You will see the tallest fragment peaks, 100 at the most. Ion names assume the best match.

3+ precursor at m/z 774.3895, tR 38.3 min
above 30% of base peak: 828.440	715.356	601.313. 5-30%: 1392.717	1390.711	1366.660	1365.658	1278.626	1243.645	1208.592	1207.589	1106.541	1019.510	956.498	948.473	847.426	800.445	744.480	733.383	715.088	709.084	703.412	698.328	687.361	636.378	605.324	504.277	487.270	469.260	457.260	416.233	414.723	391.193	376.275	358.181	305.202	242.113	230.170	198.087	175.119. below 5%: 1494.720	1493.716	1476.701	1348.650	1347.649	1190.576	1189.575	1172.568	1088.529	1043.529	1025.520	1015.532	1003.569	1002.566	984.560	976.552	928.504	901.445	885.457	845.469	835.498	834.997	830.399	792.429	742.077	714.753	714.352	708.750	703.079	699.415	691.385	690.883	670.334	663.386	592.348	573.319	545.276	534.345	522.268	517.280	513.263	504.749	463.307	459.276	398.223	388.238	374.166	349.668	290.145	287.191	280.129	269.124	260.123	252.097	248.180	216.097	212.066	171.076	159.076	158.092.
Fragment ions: 175.119 = y1, 290.145 = y2, 391.193 = y3, 504.277 = y4, 605.324 = y5, 733.383 = y6, 847.426 = y7, 948.473 = y8, 1019.510 = y9, 1106.541 = y10, 1207.589 = y11, 1278.626 = y12, 1365.658 = y13, 1493.716 = y14, 287.191 = b1, 416.233 = b2, 487.270 = b3, 601.313 = b4, 715.356 = b5, 828.440 = b6, 956.498 = b7, 1043.529 = b8, 158.092 = y1-17, 374.166 = y3-17, 830.399 = y7-17, 1088.529 = y10-18, 1189.575 = y11-18, 1347.649 = y13-18, 1476.701 = y14-17, 398.223 = b2-18, 469.260 = b3-18, 698.328 = b5-17, 1025.520 = b8-18, 388.238 = a2, 459.276 = a3, 573.319 = a4, 687.361 = a5, 800.445 = a6, 928.504 = a7, 1015.532 = a8, 159.076 = SA internal, 198.087 = QS-18 internal, 216.097 = QS internal, 242.113 = SAT-18 internal, 260.123 = SAT internal, 230.170 = cleaved tag, 1190.576 = y11-18 isotope, 1208.592 = y11 isotope, 1348.650 = y13-18 isotope, 1366.660 = y13 isotope, 1494.720 = y14 isotope
Plausible peptides:
  [TMT6plex]-GEANNLQSATSATNQTLTDR	0.99
Molecular formula: C90[13C]4H158N29[15N]O38
Calculated mass: 2320.1458 Da
Intensity explained: 70%
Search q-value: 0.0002
Protein: Laminin subunit beta-1 (LanB1, P11046)
Position in protein: 1690-1709
Stretches of unproven order: none

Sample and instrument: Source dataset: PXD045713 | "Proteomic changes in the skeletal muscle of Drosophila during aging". Sample source (organism): Drosophila melanogaster. The proteins had been digested by trypsin. Precursors were fragmented using HCD; instrument: Orbitrap Fusion.